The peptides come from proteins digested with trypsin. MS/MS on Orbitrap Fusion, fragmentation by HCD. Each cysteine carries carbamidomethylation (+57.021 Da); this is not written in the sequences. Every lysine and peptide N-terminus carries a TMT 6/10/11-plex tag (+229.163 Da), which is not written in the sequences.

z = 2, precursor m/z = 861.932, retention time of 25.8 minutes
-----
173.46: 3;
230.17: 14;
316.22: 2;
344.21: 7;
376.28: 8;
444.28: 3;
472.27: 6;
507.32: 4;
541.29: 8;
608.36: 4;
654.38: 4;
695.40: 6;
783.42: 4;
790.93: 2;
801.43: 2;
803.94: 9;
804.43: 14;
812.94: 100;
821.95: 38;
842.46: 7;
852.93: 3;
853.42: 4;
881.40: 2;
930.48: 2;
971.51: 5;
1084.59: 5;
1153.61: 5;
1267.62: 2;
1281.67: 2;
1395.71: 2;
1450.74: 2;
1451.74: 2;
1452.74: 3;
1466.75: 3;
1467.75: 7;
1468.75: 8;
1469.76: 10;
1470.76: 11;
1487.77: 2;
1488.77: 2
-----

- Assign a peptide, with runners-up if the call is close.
  NQS[+79.9663]LEFSTMK
Confidence in the match: confident

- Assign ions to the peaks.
  230.17	whole tag
316.22	a1+
344.21	b1+
376.28	y1+
444.28	a2+
472.27	b2+
507.32	y2+
541.29	b3-H3PO4+
608.36	y3+
654.38	b4-H3PO4+
695.40	y4+
783.42	b5-H3PO4+
812.94	prec-H3PO4++
842.46	y5+
852.93	prec-H2O++
853.42	prec-NH3++
881.40	b5+
930.48	b6-H3PO4+
971.51	y6+
1084.59	y7+
1153.61	y8-H3PO4+
1281.67	y9-H3PO4+

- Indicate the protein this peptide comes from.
  A-kinase anchor protein 4 (AKAP4, Q5JQC9), residues 462 to 471.

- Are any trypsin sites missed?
  No missed sites.